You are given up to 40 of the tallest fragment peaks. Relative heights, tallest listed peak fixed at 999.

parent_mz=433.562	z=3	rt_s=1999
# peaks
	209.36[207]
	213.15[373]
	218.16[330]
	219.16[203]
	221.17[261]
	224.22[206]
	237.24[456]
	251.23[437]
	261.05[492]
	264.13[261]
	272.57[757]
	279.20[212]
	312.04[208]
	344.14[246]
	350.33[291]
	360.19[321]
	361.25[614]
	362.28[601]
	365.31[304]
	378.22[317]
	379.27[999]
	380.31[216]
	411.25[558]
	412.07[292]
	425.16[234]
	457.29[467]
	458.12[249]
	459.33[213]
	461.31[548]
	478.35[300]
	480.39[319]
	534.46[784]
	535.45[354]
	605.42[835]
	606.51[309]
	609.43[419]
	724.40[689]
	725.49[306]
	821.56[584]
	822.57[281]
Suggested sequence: KLHVPDEDFAK
Estimated confidence: very high
Modifications: none
Monoisotopic mass: 1297.6667 Da
Matched intensity: 36%
Neutral mass: 1297.664 Da
Matched peaks: {"379.27": "b(3)", "724.40": "y(6)", "821.56": "y(7)", "411.25": "y(7) 2+", "609.43": "y(5)", "218.16": "y(2)", "480.39": "y(4)", "725.49": "y(6) M+1", "365.31": "y(3)", "478.35": "b(4)", "822.57": "y(7) M+1", "380.31": "b(3) M+1", "279.20": "b(5)-H2O 2+", "224.22": "b(2)-H2O"}

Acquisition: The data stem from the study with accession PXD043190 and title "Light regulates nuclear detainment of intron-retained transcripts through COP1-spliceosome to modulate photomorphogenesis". The sample was sourced from Arabidopsis thaliana. Recorded for this sample: genotype: DCS4 overexpression (Flag tag); treatment: immunoprecipitation bait DCS4 (Flag tag). The protein sample was treated with trypsin for digestion. Mass spectrometer: Orbitrap Fusion. Fragmentation method: HCD. Fragment tolerance: 0.5 m/z.